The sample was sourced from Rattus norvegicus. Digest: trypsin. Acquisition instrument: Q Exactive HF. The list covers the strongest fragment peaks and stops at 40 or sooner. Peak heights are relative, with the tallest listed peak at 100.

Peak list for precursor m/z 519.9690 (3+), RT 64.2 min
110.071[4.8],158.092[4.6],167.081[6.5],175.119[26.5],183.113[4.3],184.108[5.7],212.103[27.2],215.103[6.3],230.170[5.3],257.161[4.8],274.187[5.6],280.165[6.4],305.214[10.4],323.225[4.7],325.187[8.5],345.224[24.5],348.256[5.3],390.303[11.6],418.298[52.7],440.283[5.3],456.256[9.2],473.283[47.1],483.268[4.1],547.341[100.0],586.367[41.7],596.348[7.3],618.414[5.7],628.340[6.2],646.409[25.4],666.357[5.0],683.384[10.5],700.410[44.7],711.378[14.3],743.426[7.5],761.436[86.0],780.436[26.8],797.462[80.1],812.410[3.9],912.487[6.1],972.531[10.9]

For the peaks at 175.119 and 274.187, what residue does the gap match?
The distance between the peaks is 99.068, which fits the residue mass of valine (V), 99.068.

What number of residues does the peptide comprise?
It contains 11 residues.

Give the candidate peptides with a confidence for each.
[TMTpro]-LEVDPNIQAVR (0.99)

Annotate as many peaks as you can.
158.09 = y1-NH3, 175.12 = y1, 184.11 = internal PN-CO, 212.10 = internal PN, 215.10 = internal VD, 257.16 = y2-NH3, 274.19 = y2, 305.21 = tag ion, 325.19 = internal PNI, 345.22 = y3, 390.30 = a1, 418.30 = b1, 456.26 = y4-NH3, 473.28 = y4, 547.34 = b2, 586.37 = y5, 618.41 = a3, 646.41 = b3, 683.38 = y6-NH3, 700.41 = y6, 743.43 = b4-H2O, 761.44 = b4, 780.44 = y7-NH3, 797.46 = y7, 912.49 = y8, 972.53 = b6

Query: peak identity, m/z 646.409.
The signal at m/z 646.409 is annotated b3: the first 3 residues (LEV), charge 1+.

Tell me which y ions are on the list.
y1, y2, y3, y4, y5, y6, y7 and y8.